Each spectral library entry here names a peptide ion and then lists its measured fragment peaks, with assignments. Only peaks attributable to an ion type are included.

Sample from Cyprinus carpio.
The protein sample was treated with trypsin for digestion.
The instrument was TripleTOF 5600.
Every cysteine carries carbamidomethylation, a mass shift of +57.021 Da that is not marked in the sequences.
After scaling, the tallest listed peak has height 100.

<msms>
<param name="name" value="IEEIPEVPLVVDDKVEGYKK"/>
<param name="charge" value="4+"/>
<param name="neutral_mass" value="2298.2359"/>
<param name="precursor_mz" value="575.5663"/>
<mzs>129.100 243.135 310.211 372.178 409.279 485.261 497.285 624.331 640.352 696.890 711.370 736.410 745.409 810.417 859.466 966.521 1279.687</mzs>
<intensities>20 50 39 74 15 24 19 29 77 63 34 19 100 34 15 19 24</intensities>
<assignment>"y1-H2O+" "b2+" "internal VPL" "b3+" "internal VPLV" "b4+" "y13+++" "y5+" "y11++" "y12++" "b6+" "y13-H2O++" "y13++" "b7+" "y15++" "y8+" "y11+"</assignment>
</msms>
Est. probability: 99%

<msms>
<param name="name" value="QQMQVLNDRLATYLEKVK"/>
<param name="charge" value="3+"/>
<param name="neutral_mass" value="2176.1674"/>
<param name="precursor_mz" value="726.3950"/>
<mzs>104.053 129.100 239.112 240.095 240.132 246.180 258.146 260.105 265.119 371.145 374.280 388.160 476.270 499.198 610.869 668.374 720.394 781.951 831.487 887.005 893.459 895.506 951.535 957.502 961.037 1025.077 1317.745</mzs>
<intensities>15 45 30 15 41 24 15 41 15 17 21 23 15 15 19 19 100 45 40 19 25 20 24 15 59 19 15</intensities>
<assignment>"imm(M)" "y1-H2O+" "b2-H2O+" "b2-NH3+" "internal EK-H2O" "y2+" "internal EK" "internal QM" "internal TY" "b3-NH3+" "y3+" "b3+" "y8++" "b4-NH3+" "y10++" "y11++" "precursor-H2O+++" "y13++" "y14++" "y15-NH3++" "b15-H2O++" "y15++" "y8+" "b16-H2O++" "y16++" "y17++" "y11-H2O+"</assignment>
</msms>
Est. probability: 99%

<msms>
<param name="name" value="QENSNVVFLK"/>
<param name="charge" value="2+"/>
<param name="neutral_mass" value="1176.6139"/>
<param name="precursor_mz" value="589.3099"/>
<mzs>102.056 120.082 129.102 147.113 260.199 313.190 407.265 506.337 605.403 719.442 806.478 920.521 1049.564 1177.621</mzs>
<intensities>20 20 43 12 22 12 100 72 53 62 32 28 20 23</intensities>
<assignment>"imm(E)" "imm(F)" "y1-H2O+" "y1+" "y2+" "internal NVV" "y3+" "y4+" "y5+" "y6+" "y7+" "y8+" "y9+" "precursor+"</assignment>
</msms>
Est. probability: 90%